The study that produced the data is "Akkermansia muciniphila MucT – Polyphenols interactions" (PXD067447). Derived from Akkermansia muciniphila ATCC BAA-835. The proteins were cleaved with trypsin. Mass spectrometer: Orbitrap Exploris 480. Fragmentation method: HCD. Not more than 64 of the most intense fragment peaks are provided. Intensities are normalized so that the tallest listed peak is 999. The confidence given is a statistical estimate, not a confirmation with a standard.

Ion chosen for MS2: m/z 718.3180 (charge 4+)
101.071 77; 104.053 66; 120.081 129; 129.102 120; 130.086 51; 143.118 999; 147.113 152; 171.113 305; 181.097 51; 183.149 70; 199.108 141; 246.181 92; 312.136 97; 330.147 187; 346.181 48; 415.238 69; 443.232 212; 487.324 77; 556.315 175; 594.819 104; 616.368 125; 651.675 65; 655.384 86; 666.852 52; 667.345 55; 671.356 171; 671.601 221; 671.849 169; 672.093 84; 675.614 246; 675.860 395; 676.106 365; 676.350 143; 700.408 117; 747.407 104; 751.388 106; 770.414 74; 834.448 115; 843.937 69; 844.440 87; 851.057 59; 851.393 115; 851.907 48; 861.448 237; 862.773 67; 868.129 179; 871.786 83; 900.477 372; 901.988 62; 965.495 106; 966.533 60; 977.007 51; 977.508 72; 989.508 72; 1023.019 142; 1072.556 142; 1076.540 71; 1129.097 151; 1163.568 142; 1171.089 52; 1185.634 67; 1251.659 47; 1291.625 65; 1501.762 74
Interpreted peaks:
mz,ion
594.819,y11++
851.393,y16++
851.057,y24+++
104.053,M immonium
120.081,F immonium
Potential peptides:
* GDFGTDSMMNICHASDSRESAAVELAR (prob. 60%)
Observed mass: 2869.243 Da
Probable co-eluting peptide: GIPTMILVDKDGKPIQSSQNMEQLVK (4+, m/z 718.13): y1 147.113, b2 171.113, y2 246.181, y4 487.324, y5 616.368, y6 747.407, y7 861.448, y8 989.508, y9 1076.540, y10 1163.568, y11 1291.625, y13 1501.762